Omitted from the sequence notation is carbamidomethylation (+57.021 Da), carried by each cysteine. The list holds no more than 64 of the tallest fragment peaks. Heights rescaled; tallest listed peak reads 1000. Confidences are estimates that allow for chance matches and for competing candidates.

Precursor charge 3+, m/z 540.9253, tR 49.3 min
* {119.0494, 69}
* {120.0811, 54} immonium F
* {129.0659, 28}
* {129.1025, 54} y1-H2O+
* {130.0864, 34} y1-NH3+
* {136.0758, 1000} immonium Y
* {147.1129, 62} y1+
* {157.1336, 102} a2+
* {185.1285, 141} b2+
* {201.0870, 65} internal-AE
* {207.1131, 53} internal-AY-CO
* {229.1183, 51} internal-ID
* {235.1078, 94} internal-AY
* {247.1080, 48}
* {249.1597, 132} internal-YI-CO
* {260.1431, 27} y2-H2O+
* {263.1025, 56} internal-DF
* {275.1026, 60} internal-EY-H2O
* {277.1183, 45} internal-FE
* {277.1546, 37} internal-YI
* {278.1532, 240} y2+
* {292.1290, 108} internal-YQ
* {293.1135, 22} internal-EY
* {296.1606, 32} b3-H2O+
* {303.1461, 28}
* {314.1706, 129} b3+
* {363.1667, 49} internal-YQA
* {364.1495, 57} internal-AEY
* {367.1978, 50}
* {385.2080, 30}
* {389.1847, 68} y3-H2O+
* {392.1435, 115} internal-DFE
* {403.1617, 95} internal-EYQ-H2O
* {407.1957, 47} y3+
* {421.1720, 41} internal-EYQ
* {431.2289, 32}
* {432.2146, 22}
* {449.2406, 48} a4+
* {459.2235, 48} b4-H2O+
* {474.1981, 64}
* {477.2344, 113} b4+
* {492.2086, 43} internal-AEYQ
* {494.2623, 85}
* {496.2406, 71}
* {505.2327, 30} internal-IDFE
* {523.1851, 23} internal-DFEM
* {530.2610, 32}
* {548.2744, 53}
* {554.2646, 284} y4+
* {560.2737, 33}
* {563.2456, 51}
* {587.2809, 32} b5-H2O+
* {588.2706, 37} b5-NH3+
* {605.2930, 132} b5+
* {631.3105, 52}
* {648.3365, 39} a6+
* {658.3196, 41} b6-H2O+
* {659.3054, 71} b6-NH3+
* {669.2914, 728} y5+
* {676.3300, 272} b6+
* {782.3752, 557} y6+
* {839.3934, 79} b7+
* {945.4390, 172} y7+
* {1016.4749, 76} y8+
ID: LAEYQAYIDFEMK
Assignment confidence: very strong
PTMs: none; Chemical formula: C75H109N15O23S; Calculated monoisotopic mass: 1619.7541 Da; Precursor mass error: -0.0 ppm; Intensity explained: 89%; Bonds covered: 11 of 12; Organism: Homo sapiens; Observed mass: 1619.754 Da; Order taken from the database: L1-A2

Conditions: Sample origin: Homo sapiens. The proteins were cleaved with trypsin. How were the ions fragmented? By HCD.